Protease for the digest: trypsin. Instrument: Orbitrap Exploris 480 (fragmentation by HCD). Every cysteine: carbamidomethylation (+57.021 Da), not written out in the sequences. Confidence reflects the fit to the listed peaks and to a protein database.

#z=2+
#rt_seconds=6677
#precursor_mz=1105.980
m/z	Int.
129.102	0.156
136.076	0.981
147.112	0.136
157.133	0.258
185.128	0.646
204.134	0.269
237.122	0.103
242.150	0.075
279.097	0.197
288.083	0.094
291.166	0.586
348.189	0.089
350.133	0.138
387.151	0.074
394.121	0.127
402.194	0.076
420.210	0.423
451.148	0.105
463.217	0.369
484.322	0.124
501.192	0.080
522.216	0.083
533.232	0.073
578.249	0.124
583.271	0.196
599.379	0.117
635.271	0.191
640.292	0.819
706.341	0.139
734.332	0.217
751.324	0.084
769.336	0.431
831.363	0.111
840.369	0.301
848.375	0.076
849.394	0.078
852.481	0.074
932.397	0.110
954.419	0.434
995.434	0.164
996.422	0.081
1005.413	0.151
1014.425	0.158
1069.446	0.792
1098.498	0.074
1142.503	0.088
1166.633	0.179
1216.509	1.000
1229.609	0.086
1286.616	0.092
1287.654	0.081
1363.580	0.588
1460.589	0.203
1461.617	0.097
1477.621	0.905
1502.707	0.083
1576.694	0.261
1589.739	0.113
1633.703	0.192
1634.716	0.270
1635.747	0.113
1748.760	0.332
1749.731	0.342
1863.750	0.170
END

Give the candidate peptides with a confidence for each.
LAYDN[+0.9840]GVNFFDNAEGYESGK
Reliability: 0.99

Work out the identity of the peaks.
147.112: y1 | 204.134: y2 | 291.166: y3 | 420.210: y4 | 583.271: y5 | 640.292: y6 | 769.336: y7 | 840.369: y8 | 954.419: y9 | 1069.446: y10 | 1216.509: y11 | 1363.580: y12 | 1477.621: y13 | 1576.694: y14 | 1633.703: y15 | 1748.760: y16 | 1863.750: y17 | 932.397: y17²⁺ | 185.128: b2 | 348.189: b3 | 463.217: b4 | 578.249: b5 | 635.271: b6 | 734.332: b7 | 848.375: b8 | 995.434: b9 | 1142.503: b10 | 129.102: y1-H2O | 402.194: y4-H2O | 751.324: y7-H2O | 1460.589: y13-NH3 | 1005.413: y18-NH3²⁺ | 831.363: b8-NH3 | 157.133: a2 | 706.341: a7 | 279.097: internal YD | 288.083: internal DN[+0.9840]G | 350.133: internal AYD | 387.151: internal DN[+0.9840]GV | 394.121: internal YDN[+0.9840] | 451.148: internal YDN[+0.9840]G | 136.076: immonium Y | 1634.716: y15+i

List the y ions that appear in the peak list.
y1, y2, y3, y4, y5, y6, y7, y8, y9, y10, y11, y12, y13, y14, y15, y16 and y17.

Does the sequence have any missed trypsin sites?
No, none.